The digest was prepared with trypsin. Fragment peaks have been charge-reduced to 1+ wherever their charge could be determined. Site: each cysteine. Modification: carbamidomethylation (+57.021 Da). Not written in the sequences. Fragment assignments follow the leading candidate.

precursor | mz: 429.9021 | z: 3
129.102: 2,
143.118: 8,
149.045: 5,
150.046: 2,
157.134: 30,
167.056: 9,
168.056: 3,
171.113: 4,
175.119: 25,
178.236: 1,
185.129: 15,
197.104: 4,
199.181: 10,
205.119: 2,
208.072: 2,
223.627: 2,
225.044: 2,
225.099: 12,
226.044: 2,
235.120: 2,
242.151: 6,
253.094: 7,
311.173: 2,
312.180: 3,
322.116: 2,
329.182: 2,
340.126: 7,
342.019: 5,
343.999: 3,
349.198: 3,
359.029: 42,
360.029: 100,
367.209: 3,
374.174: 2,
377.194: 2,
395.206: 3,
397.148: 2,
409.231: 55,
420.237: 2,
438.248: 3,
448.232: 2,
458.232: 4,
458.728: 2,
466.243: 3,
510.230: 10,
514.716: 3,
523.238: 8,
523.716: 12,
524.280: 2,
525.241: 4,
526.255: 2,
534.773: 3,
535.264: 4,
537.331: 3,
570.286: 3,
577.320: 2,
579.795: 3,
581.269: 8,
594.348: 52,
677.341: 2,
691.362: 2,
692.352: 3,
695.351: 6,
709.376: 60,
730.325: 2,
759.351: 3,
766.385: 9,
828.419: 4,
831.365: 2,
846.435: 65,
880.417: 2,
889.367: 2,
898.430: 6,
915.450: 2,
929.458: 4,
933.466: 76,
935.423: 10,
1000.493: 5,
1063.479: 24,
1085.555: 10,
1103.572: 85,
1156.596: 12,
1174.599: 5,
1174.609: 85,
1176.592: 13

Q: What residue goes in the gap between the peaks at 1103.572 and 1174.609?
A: The peaks are 71.037 apart, matching alanine (A) with residue mass 71.037.

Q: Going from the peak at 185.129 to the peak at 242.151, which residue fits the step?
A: Gap 57.022: glycine (G), residue mass 57.021.

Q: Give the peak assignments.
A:
| m/z | ion |
|---|---|
| 175.12 | y1 +R |
| 312.18 | y2 +H |
| 409.23 | y3 +P |
| 205.12 | y3 2+ |
| 537.33 | y4 +K |
| 594.35 | y5 +G |
| 709.38 | y6 +D |
| 846.44 | y7 +H |
| 933.47 | y8 +S |
| 1103.57 | y10 +GL |
| 1174.61 | y11 +A |
| 185.13 | b2 +LA |
| 242.15 | b3 +G |
| 577.32 | y5-NH3 |
| 691.36 | y6-H2O |
| 692.35 | y6-NH3 |
| 828.42 | y7-H2O |
| 915.45 | y8-H2O |
| 458.23 | y8-H2O 2+ |
| 458.73 | y8-NH3 2+ |
| 1085.56 | y10-H2O |
| 1156.60 | y11-H2O |
| 157.13 | a2 |
| 143.12 | internal GL-CO |
| 171.11 | internal GL |
| 197.10 | internal SH-CO |
| 225.10 | internal SH |
| 235.12 | internal PH |
| 253.09 | internal HD |
| 322.12 | internal SHD-H2O |
| 329.18 | internal AGLS |
| 340.13 | internal SHD |
| 395.21 | internal GLSH |
| 397.15 | internal SHDG |
| 420.24 | internal GKPH |

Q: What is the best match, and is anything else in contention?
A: LAGLSHDGKPHR
Estimated probability: 99%
Other possibilities: none

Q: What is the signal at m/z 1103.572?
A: mz=1103.572; ion=y10; description=the last 10 residues (GLSHDGKPHR), charge 1+